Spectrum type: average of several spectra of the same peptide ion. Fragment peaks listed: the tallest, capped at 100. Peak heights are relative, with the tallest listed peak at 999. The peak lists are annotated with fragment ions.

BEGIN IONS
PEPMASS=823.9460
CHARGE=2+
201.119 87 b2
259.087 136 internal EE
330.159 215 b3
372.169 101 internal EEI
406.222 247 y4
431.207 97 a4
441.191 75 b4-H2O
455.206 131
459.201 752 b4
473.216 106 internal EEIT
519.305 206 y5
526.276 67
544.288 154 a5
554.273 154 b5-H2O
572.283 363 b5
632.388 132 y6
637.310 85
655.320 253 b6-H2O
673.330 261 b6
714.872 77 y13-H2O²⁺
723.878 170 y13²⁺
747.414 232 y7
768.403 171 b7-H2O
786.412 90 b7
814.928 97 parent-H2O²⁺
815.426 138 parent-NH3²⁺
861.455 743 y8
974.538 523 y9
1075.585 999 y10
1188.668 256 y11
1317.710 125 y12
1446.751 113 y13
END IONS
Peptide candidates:
* TVEEITLNDILSTAK: very high, 99%
Modified residues: none | Formula: C71H123N17O27 | Cleavages seen: 10 of 14 | Order taken from the database: T1-V2, S12-K15

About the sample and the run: The sample under study is from Zea mays. Fragment ions were generated by CID.